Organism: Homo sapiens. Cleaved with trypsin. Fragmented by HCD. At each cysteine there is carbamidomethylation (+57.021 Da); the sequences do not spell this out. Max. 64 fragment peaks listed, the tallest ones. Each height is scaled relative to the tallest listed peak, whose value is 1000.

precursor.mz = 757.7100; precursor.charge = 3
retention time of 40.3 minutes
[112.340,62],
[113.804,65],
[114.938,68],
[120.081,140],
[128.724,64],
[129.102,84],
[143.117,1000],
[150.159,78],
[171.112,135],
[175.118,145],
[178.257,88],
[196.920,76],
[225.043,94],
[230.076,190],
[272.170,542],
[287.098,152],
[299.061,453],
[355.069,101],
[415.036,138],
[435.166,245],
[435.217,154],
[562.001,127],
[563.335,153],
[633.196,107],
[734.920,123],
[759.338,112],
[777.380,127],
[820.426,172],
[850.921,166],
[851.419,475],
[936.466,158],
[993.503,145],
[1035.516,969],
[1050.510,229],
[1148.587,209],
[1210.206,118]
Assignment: AVNDGLFNQYISQQEYKPR isolated at M+1
Est. probability: 90%
Chemical formula: C101H152N28O32; Monoisotopic mass: 2269.1127 Da; Intensity explained: 64%; Bonds covered: 9 of 18; Protein's organism: Homo sapiens; Order not shown by the fragments: A1-V2, N3-L6, N8-Y10, S12-Q13, Q14-E15, Y16-K17
Labelled peaks:
* 120.08 = immonium F
* 143.12 = a2
* 171.11 = b2
* 175.12 = y1
* 230.08 = int ND
* 272.17 = y2
* 287.10 = int NDG
* 563.34 = y4
* 777.38 = y12++
* 820.43 = y6
* 850.92 = y13++
* 851.42 = y13++ M+1
* 1035.52 = y8
* 1050.51 = y17++
* 1148.59 = y9